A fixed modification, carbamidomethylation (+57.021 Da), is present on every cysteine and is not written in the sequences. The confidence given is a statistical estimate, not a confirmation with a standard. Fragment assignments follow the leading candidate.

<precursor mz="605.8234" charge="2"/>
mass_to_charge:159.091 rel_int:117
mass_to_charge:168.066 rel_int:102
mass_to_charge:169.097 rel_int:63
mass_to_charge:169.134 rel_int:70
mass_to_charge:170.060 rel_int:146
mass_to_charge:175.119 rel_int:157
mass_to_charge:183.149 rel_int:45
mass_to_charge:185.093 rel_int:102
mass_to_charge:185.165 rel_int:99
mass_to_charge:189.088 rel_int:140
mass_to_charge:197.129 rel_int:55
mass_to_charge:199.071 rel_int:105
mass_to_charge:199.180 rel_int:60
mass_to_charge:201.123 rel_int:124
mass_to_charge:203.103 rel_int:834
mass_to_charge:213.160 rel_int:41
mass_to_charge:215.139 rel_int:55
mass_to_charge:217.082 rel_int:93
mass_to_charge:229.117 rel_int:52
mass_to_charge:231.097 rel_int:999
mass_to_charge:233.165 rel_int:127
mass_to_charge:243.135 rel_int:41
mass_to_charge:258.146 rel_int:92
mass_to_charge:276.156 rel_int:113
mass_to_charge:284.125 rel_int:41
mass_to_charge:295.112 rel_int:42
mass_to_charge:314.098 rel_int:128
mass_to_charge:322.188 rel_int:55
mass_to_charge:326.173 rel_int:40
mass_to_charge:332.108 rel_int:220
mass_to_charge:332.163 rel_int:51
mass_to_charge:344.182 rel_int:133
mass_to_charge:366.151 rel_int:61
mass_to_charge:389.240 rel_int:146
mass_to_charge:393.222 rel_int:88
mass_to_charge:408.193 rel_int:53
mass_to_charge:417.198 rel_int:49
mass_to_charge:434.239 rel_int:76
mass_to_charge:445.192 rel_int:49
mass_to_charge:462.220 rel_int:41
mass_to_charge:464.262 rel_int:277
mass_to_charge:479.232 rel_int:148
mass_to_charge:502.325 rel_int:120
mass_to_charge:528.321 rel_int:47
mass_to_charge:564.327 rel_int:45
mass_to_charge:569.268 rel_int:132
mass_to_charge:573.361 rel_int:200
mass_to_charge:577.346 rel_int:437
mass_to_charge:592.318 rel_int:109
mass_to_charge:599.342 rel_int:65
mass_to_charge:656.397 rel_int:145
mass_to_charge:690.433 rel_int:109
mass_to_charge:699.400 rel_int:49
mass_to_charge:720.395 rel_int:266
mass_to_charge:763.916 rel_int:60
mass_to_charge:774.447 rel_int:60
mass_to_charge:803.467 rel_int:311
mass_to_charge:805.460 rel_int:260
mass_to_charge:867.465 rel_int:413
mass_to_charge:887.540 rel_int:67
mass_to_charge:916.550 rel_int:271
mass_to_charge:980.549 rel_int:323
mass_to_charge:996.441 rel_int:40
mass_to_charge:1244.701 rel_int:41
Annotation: y2 at 276.156; y3 at 389.240; y4 at 502.325; y5 at 573.361; y6 at 720.395; y7 at 867.465; y7++ at 434.239; y8 at 980.549; b2 at 231.097; b3 at 344.182; y2-H2O at 258.146; y6-CH4SO at 656.397; y7-CH4SO at 803.467; y8-CH4SO at 916.550; b3-H2O at 326.173; a2 at 203.103; int EL-CO at 215.139; int EL at 243.135; int FM(ox) at 295.112; int M(ox)AL at 332.163; int FM(ox)A at 366.151; int LFM(ox) at 408.193; int LFM(ox)A at 479.232
First choice: TELFM(ox)ALIEK (0.99)
Mods: oxidation on M5
Formula: C55H91N11O17S
Backbone bonds with an ion: 7 of 9
Order not shown by the fragments: T1-E2, E9-K10

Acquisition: Species sampled: Nicotiana benthamiana. Sample conditions: material: leaf; treatment: biotin labelling; time: 2 h; extract: streptavidin enrichment of biotinylated proteins. The digest was prepared with trypsin. Fragment spectra were generated by HCD and measured on Q Exactive.